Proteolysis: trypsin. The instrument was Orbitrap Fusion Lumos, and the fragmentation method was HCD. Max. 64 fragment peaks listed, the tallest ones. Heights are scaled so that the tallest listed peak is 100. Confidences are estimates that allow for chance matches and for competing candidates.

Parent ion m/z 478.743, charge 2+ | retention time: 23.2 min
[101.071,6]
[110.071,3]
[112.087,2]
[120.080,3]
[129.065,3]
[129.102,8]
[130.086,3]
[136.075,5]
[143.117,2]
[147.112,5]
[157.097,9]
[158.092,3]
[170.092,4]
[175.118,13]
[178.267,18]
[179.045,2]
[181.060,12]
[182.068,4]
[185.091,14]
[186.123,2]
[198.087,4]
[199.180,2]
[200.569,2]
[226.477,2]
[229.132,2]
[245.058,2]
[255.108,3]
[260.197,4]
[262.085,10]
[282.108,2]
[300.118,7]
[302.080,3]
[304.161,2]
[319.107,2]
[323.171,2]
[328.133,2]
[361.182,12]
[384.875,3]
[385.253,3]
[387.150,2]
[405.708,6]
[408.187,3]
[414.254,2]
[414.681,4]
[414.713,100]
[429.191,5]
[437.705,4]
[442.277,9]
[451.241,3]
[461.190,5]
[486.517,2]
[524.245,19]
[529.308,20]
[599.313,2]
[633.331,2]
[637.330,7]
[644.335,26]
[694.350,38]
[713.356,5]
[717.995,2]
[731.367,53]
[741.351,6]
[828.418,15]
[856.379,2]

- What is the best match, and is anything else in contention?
  GAPSDSGPLR
Confidence: 0.99

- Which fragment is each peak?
  y(1) (175.118) | y(3) (385.253) | y(4) (442.277) | y(5) (529.308) | y(6) (644.335) | y(7) (731.367) | y(8) (828.418) | y(8)²⁺ (414.713) | b(2) (129.065) | y(1)-NH3 (158.092) | y(7)-H2O (713.356) | y(8)-H2O²⁺ (405.708) | a(2) (101.071) | internal PS-CO (157.097) | internal PS (185.091) | internal PSD-H2O (282.108) | internal PSD (300.118) | internal PSDS (387.150) | Imm-R-NH3 (112.087)

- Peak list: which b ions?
  b2.